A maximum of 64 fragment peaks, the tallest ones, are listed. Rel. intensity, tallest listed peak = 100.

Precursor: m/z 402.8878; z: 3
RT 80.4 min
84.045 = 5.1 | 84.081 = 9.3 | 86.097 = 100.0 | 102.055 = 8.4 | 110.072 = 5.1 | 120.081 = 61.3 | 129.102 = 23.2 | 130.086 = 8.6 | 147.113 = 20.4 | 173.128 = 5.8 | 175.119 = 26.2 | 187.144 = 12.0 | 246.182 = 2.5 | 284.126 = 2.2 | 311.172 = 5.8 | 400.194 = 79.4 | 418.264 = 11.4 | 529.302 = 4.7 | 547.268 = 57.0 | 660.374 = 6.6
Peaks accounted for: 147.113 y(1)+ +K, 246.182 y(2)+ +V, 418.264 y(4)+ +AT, 400.194 b(3)+ +RQD, 547.268 b(4)+ +F, 129.102 y(1)-H2O+, 130.086 y(1)-NH3+, 529.302 y(5)-H2O+, 84.045 E-H2O immonium, 84.081 K-NH3 immonium, 86.097 L/I immonium, 102.055 E immonium, 120.081 F immonium
Best match: RQDFIEATVK
Confidence in the match: confident, 99%
Next best: n/a
PTMs: none; Share of listed intensity explained: 86%; Backbone bonds with an ion: 5 of 9; From protein: Transcriptional regulator, TetR family (PP_2806, Q88J43); Species: Pseudomonas putida

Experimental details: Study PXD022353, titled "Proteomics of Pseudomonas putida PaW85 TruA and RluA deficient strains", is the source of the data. The sample under study is from Pseudomonas putida KT2440. Sample conditions: strain: PaW85 (KT2440 isogenic); material: whole cells; genotype: wild type; medium: M9 glucose + casamino acids; time: mid-log phase. Protein digestion was performed with trypsin. The measurements were made on LTQ Orbitrap XL.